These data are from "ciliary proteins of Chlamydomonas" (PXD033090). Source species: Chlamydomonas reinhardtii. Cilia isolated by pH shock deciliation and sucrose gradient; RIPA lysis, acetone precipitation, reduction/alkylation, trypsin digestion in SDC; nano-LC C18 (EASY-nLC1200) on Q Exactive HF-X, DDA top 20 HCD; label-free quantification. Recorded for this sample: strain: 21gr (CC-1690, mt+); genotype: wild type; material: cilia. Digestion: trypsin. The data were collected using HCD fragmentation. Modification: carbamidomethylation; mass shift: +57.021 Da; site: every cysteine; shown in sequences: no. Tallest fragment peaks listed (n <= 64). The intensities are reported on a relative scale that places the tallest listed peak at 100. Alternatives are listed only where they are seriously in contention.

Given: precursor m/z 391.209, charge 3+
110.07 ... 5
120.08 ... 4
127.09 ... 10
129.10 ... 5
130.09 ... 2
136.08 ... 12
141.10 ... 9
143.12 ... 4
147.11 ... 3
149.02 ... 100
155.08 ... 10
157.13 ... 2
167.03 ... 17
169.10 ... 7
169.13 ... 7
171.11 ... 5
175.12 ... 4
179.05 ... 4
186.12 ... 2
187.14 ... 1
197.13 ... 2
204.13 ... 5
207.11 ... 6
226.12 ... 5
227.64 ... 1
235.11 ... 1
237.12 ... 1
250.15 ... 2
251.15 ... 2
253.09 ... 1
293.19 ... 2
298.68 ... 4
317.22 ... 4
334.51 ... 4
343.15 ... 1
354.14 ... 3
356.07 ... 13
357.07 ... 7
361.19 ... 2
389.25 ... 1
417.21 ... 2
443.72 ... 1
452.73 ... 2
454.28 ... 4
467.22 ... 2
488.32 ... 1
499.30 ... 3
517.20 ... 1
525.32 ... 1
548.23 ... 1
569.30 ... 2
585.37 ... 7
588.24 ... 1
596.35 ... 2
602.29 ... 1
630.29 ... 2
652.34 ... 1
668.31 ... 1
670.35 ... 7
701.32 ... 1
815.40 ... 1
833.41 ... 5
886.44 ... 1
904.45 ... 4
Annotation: 147.11 is y1+; 204.13 is y2+; 317.22 is y3+; 454.28 is y4+; 227.64 is y4++; 569.30 is y5+; 670.35 is y6+; 833.41 is y7+; 417.21 is y7++; 904.45 is y8+; 452.73 is y8++; 334.51 is y9+++; 171.11 is b2+; 129.10 is y1-H2O+; 130.09 is y1-NH3+; 186.12 is y2-H2O+; 652.34 is y6-H2O+; 815.40 is y7-H2O+; 886.44 is y8-H2O+; 443.72 is y8-H2O++; 250.15 is b3-H2O+; 143.12 is a2+; 226.12 is internal-GPA; 354.14 is internal-TDH; 467.22 is internal-TDHL; 517.20 is internal-YTDH; 548.23 is internal-PAYTD; 110.07 is imm. H; 136.08 is imm. Y
Plausible peptides:
  LGPAYTDHLGK, probability 0.99
Modifications: none; Calculated mass: 1170.6033 Da; Cleavages seen: 9 of 10; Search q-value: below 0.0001; Protein match: AAA+ ATPase domain-containing protein (CHLRE_17g747247v5, A0A2K3CS49); Position in protein: 371-381; Neutral mass: 1170.605 Da; Stretches of unproven order: L1-G2